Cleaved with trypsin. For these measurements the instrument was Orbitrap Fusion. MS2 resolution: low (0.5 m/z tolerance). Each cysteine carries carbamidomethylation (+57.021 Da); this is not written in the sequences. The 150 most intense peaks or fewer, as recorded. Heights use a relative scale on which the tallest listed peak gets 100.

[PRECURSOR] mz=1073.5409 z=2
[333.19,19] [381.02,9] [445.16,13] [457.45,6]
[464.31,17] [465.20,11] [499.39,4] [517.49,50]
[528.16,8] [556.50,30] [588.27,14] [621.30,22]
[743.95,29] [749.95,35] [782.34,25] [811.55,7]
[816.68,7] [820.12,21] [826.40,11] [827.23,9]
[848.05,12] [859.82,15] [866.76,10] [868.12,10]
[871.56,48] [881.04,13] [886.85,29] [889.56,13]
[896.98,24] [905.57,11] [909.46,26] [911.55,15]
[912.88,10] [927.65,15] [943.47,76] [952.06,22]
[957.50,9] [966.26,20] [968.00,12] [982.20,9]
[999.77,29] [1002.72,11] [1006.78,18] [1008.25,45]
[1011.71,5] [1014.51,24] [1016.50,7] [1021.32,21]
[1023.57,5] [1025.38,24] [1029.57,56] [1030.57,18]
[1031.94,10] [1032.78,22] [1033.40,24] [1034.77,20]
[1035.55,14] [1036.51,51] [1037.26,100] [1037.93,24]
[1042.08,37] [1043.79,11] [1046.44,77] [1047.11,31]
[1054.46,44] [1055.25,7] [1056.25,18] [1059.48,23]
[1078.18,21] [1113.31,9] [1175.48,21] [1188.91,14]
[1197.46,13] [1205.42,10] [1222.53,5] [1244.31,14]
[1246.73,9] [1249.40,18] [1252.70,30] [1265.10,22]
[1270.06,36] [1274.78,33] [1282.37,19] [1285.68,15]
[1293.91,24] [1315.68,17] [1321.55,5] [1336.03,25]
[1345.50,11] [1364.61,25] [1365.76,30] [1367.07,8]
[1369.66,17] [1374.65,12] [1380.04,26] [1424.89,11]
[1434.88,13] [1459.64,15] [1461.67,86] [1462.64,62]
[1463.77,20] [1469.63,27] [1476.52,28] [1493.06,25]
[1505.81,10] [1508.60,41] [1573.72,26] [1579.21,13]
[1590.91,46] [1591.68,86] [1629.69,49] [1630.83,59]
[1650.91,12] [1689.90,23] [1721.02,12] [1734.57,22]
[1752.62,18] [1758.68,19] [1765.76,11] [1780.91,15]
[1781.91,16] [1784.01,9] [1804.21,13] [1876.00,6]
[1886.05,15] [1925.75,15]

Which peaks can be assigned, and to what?
333.19 y3, 517.49 y5, 1364.61 y13, 1461.67 y14, 1590.91 y15, 1689.90 y16, 1886.05 y18, 943.47 y18^2+, 457.45 b4, 556.50 b5, 782.34 b7, 1459.64 b13, 1629.69 b15, 499.39 y5-H2O, 1462.64 y14 13C, 1630.83 b15 13C

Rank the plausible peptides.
{"M(ox)LPVVEPNVSDFDAVPSVSK": 0.98}

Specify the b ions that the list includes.
b4, b5, b7, b13 and b15.

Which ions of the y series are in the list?
y3, y5, y13, y14, y15, y16 and y18.